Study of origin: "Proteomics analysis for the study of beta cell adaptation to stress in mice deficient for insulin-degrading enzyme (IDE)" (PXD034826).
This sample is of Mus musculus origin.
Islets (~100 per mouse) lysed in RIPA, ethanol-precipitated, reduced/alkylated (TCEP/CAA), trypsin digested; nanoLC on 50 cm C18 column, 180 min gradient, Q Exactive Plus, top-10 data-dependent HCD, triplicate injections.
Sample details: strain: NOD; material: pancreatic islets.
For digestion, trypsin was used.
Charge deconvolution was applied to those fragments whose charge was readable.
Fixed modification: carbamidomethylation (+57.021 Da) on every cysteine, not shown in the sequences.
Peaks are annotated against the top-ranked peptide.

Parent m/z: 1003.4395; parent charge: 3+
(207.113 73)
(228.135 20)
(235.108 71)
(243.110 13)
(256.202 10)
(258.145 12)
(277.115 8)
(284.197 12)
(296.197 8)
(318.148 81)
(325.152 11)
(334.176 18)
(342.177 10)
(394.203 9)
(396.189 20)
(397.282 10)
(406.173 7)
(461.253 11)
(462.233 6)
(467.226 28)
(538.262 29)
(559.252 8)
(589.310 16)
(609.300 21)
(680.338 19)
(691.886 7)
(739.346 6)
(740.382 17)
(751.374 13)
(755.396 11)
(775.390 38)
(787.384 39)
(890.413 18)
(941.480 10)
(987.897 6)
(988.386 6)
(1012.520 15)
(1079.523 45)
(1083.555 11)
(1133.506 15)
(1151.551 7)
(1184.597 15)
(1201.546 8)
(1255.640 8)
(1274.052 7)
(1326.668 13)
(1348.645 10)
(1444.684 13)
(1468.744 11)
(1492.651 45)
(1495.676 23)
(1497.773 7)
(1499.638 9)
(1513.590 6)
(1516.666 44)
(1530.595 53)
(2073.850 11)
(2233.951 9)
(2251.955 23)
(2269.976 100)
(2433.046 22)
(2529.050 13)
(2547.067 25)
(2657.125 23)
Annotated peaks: {"461.253": "y3 +WQK", "589.310": "y5 +GA", "775.390": "y6 +W", "890.413": "y7 +D", "1133.506": "y9 +QD", "1492.651": "y12 +PFD", "987.897": "y16²⁺", "2073.850": "y17 +V", "2269.976": "y19 +PV", "2433.046": "y20 +Y", "2547.067": "y21 +N", "1274.052": "y21²⁺", "235.108": "b2 +SF", "334.176": "b3 +V", "462.233": "b4 +Q", "739.346": "b6 +NY", "1516.666": "b13", "2233.951": "b19", "258.145": "y2-NH3", "2251.955": "y19-H2O", "2529.050": "y21-H2O", "2657.125": "y22-H2O", "559.252": "b5-NH3", "1499.638": "b13-NH3", "207.113": "a2", "228.135": "VQ internal", "243.110": "QN internal", "296.197": "PVV internal", "342.177": "VQN internal", "406.173": "QNY internal", "988.386": "y16²⁺ M+1"}
First choice: SFVQNYPVVSIEDPFDQDDWGAWQK, carrying a calcium ion in place of two protons (+37.947 Da) at an undetermined site (confidence 90%)
Organism: Mus musculus; Precursor neutral mass: 3007.297 Da